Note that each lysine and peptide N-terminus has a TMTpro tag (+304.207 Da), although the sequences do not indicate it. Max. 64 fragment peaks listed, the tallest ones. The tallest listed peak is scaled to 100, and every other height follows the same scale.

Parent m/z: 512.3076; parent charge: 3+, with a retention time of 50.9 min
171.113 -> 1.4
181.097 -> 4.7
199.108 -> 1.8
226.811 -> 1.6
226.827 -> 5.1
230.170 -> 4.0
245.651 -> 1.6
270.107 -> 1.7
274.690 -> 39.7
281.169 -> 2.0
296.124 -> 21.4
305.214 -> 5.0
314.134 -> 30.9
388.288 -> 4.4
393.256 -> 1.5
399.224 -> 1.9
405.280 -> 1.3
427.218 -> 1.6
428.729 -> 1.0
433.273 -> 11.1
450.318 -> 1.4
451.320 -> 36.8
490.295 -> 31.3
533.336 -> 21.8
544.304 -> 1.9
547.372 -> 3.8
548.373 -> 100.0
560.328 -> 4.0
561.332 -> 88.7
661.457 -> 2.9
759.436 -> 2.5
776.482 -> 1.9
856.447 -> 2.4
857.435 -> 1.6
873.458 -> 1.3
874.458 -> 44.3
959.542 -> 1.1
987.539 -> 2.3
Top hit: QGAPTDLPK
Confidence in the match: 99%
Mods: only the fixed ones
Elemental formula: C56[13C]14H117N13[15N]4O20
Calculated mass: 1533.9012 Da
Mass error: -0.1 ppm
Bonds covered: 7 of 8
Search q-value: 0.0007
Residues the ladder does not order: P4-T5
Assigned peaks: PT-28 internal at 171.113 | PT-18 internal at 181.097 | PT internal at 199.108 | y2^2+ at 274.690 | PTD-18 internal at 296.124 | tag ion at 305.214 | PTD internal at 314.134 | a1 at 405.280 | PTDL internal at 427.218 | b1 at 433.273 | y1 at 451.320 | b2 at 490.295 | a3 at 533.336 | b3-17 at 544.304 | y2 at 548.373 | b3 at 561.332 | y3 at 661.457 | b5 at 759.436 | y4 at 776.482 | b6-18 at 856.447 | b6-17 at 857.435 | b6 at 874.458 | a7 at 959.542 | b7 at 987.539

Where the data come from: Proteins were cut into peptides with trypsin. What were the spectra measured on? Orbitrap Fusion Lumos.